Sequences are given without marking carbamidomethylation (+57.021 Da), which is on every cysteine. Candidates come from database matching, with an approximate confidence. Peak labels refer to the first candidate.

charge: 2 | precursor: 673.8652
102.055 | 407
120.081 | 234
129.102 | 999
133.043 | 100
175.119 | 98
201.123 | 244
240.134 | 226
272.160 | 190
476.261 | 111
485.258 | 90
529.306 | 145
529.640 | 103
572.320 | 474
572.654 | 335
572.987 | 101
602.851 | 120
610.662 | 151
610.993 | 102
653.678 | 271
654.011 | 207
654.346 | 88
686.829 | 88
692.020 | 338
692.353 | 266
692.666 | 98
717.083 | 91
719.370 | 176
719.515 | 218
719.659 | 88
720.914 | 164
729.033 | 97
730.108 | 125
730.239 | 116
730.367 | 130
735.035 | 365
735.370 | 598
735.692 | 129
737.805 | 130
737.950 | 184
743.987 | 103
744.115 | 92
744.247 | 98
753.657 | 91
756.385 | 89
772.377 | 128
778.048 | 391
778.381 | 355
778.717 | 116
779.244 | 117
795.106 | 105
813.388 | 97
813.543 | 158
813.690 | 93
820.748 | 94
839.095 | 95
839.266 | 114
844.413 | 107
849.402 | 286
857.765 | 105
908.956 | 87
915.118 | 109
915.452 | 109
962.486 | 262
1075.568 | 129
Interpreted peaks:
  849.402 y(7)
  962.486 y(8)
  120.081 immonium F
  272.160 b(3)
  1075.568 y(9)
  476.261 y(4)
  133.043 immonium C(cam)
  175.119 y(1)
Sequence: TGLLLNCVGPFR
Reliability: high, 99%
Elemental formula: C60H99N17O16S; Monoisotopic mass: 1345.7176 Da; Mass error: -1.3 ppm; Share of listed intensity explained: 12%; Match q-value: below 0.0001; Residues the ladder does not order: T1-L3, N6-V8, G9-F11

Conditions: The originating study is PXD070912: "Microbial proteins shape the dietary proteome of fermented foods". The sample: material: tempeh; extract: SDS lysate, S-Trap tryptic peptides. For digestion, trypsin was used. Precursors were fragmented using HCD; instrument: Orbitrap Exploris 480.